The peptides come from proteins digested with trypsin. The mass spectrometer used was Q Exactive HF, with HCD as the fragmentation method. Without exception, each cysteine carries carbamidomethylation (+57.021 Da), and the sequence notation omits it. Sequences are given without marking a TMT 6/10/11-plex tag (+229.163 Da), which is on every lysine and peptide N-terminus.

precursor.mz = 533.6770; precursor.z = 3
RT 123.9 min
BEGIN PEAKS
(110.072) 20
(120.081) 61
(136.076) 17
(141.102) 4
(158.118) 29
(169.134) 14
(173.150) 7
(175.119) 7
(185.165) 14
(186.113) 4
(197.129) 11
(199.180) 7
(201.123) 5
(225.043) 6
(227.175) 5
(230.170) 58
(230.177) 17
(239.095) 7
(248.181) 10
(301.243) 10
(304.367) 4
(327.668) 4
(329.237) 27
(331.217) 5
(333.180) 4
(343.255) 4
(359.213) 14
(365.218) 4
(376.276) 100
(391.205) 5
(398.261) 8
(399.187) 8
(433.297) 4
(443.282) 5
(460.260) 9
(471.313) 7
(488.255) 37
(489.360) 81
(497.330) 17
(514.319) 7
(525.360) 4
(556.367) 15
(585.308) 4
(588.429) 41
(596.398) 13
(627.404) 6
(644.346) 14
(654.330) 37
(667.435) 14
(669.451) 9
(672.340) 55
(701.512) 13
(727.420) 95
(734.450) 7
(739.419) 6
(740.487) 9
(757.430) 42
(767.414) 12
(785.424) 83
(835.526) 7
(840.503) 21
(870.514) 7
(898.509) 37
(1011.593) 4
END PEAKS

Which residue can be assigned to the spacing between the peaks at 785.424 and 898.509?
Peak-to-peak difference 113.085; matches leucine or isoleucine (L/I), residue mass 113.084.

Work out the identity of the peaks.
199.180 -> internal LL-CO | 201.123 -> internal SL | 227.175 -> internal LL | 230.170 -> whole tag | 331.217 -> a(1) | 359.213 -> b(1) | 376.276 -> y(1) | 460.260 -> a(2) | 488.255 -> b(2) | 489.360 -> y(2) | 585.308 -> b(3) | 588.429 -> y(3) | 644.346 -> a(4) | 654.330 -> b(4)-H2O | 672.340 -> b(4) | 701.512 -> y(4) | 757.430 -> a(5) | 767.414 -> b(5)-H2O | 785.424 -> b(5) | 870.514 -> a(6) | 898.509 -> b(6) | 1011.593 -> b(7)

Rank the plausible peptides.
1) EEPSLLLVLK [0.99]

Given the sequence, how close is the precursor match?
The calculated value is m/z 533.6760, and the resulting error is +2.0 ppm.